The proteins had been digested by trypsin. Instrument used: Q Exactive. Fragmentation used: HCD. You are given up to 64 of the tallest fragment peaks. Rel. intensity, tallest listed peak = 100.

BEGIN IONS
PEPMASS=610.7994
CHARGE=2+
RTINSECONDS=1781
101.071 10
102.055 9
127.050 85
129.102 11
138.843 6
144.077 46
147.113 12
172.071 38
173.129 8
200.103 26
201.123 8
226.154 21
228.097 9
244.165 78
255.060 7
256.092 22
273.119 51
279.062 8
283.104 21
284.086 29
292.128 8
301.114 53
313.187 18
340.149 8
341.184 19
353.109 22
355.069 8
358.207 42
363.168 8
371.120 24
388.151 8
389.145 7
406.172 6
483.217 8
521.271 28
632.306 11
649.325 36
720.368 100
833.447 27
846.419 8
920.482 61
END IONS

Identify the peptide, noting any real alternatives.
(cam)-NESLAQYNPK - fairly high, 85%

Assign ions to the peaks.
720.368  y6
244.165  y2
920.482  y8
301.114  b2
273.119  a2
144.077  a1
358.207  y3
172.071  b1
649.325  y5
284.086  b2-NH3
521.271  y4
833.447  y7
200.103  int AQ
371.120  b3-NH3
226.154  y2-H2O
283.104  b2-H2O
341.184  y3-NH3
313.187  int LAQ
147.113  y1
632.306  y5-NH3
129.102  y1-H2O
101.071  imm. Q
102.055  imm. E
292.128  int QY
201.123  int SL
363.168  int AQY
173.129  int SL-CO
483.217  b4-H2O
406.172  int QYN

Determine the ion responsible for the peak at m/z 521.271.
Ion: y4. m/z: 521.271. Corresponds to the last 4 residues (YNPK), charge 1+.

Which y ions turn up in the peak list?
y1, y2, y3, y4, y5, y6, y7 and y8.

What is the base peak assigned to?
m/z 720.368 is identified as y6, representing the last 6 residues (AQYNPK), charge 1+.

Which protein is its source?
Phosphatidylinositol 3-kinase regulatory subunit alpha (PIK3R1, P27986), residues 410 to 419.